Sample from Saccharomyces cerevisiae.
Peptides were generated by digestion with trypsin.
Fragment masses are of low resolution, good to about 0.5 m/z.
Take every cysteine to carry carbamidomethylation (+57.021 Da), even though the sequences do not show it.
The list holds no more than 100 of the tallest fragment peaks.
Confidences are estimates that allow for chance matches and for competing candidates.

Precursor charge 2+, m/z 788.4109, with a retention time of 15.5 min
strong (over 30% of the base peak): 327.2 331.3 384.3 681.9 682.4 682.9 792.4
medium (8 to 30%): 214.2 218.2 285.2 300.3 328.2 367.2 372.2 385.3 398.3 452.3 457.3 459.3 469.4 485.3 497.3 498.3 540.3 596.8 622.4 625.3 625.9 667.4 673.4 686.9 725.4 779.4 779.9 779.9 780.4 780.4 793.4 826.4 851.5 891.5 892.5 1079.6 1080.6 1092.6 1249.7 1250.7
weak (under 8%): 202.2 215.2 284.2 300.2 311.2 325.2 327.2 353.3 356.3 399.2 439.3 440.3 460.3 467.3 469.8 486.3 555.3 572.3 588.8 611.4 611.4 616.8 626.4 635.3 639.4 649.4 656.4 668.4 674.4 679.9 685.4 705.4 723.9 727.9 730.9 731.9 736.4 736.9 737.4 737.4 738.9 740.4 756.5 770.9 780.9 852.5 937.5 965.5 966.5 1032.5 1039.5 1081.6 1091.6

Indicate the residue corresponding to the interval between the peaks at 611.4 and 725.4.
They sit 114.0 apart, and that matches asparagine (N) (residue mass 114.0).

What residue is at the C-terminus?
Lysine, symbol K.

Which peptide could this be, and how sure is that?
NVIGLNNNDYQIAK
Chance of being right: 99%
Close rivals: n/a

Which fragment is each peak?
681.9 → y12(2+)
384.3 → b4
327.2 → b3
331.3 → y3
214.2 → b2
1249.7 → y11
622.4 → y5
1079.6 → y9
1080.6 → y9 iso1
851.5 → y7
497.3 → b5
596.8 → y10(2+)
1250.7 → y11 iso1
385.3 → b4 iso1
459.3 → y4
540.3 → y9(2+)
779.4 → precursor-18(2+)
469.4 → a5
218.2 → y2
625.3 → y11(2+)
367.2 → b4-17
725.4 → b7
737.4 → y6
852.5 → y7 iso1
611.4 → b6
965.5 → y8
356.3 → a4
937.5 → b9-17

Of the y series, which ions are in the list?
y2, y3, y4, y5, y6, y7, y8, y9, y10, y11 and y12.

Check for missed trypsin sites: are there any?
No missed sites.